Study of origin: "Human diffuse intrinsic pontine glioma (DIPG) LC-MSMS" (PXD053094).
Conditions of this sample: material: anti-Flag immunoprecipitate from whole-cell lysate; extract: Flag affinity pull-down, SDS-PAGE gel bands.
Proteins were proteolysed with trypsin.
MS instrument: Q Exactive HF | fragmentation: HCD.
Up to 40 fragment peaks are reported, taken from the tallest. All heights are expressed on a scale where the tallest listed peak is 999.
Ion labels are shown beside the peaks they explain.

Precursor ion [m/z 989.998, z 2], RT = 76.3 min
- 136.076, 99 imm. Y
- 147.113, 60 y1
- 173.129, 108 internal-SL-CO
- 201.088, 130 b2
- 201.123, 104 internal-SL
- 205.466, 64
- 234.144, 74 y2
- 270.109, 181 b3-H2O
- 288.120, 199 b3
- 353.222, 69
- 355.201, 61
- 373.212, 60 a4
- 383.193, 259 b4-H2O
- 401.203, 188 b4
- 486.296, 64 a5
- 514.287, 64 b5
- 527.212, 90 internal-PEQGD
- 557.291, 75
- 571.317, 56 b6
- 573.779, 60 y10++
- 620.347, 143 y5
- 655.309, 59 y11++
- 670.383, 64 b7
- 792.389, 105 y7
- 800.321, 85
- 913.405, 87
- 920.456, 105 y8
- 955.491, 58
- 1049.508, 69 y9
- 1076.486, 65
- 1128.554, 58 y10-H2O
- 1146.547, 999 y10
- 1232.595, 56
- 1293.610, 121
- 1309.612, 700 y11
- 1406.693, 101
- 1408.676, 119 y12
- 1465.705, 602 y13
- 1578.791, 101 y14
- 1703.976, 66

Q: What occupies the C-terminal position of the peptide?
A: Residue: lysine (K).

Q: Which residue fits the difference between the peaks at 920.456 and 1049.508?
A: The gap equals 129.052 and corresponds to glutamate (E), which has a residue mass of 129.043.

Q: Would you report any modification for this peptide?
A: Yes, the following: propionamide on C14.

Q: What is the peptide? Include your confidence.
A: AESLIGVYPEQGDC(pam)VISK (secure)

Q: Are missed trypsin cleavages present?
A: There are none.

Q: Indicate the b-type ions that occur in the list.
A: b2, b3, b4, b5, b6 and b7.